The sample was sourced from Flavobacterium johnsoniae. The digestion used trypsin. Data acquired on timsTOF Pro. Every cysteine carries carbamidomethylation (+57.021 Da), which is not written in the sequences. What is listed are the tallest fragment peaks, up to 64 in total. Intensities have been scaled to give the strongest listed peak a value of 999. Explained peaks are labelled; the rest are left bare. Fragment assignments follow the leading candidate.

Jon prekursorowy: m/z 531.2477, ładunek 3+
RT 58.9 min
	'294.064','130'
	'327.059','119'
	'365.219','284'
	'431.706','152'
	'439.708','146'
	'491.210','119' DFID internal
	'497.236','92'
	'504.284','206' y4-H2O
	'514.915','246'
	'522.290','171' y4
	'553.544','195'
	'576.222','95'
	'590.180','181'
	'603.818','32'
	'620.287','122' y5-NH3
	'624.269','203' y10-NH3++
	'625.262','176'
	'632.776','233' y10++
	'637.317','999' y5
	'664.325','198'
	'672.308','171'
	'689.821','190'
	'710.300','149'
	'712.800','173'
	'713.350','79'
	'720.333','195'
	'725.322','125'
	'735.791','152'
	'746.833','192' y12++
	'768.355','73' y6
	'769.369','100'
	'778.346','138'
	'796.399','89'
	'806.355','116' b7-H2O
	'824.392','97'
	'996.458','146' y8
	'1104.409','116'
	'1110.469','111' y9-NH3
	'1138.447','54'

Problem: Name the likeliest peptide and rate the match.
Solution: VDLHMNNMDFIDK
Confidence: 0.99
Other contenders: none in contention

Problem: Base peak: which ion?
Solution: Peak m/z 637.317 -> y5: the last 5 residues (DFIDK), charge 1+.

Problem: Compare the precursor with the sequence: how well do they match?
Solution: The calculated value is m/z 531.2463, and the resulting error is +2.6 ppm.

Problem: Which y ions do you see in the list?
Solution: y4, y5, y6, y8, y10 and y12.

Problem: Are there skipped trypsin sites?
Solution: None were missed.